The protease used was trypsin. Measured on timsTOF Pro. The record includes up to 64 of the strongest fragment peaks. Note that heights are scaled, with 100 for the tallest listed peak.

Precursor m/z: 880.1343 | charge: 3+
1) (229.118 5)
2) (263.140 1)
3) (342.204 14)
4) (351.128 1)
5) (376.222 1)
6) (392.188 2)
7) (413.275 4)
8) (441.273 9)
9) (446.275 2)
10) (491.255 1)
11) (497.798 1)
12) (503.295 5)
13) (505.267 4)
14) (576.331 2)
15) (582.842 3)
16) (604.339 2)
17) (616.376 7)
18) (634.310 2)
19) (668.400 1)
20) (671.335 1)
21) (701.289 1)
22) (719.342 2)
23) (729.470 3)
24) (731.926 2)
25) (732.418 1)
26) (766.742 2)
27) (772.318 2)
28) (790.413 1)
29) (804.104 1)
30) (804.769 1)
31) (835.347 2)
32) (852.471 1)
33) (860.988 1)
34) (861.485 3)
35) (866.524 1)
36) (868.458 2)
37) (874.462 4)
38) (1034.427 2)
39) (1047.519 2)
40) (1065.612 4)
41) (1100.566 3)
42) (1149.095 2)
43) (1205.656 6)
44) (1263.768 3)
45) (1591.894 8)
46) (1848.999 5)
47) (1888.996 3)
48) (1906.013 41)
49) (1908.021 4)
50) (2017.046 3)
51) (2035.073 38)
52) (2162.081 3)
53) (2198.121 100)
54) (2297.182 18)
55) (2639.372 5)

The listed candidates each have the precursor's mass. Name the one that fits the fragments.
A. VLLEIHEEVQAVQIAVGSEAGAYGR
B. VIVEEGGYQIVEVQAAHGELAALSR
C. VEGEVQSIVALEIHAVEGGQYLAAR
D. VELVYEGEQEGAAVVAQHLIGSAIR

Option D.

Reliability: 99%
What each peak is: y4 446.28, y5 503.30, y6 616.38, y7 729.47, y8 866.52, y9++ 497.80, y10 1065.61, y11++ 582.84, y12 1263.77, y15++ 731.93, y16 1591.89, y18 1849.00, y19 1906.01, y20 2035.07, y21 2198.12, y22 2297.18, y22++ 1149.10, y23++ 1205.66, y23+++ 804.10, b2 229.12, b3 342.20, b4 441.27, b5 604.34, b7 790.41, b9 1047.52, y19-NH3 1889.00, y20-H2O 2017.05, a4 413.28, p-NH3+++ 874.46, VY internal 263.14, LVY internal 376.22, ELVY internal 505.27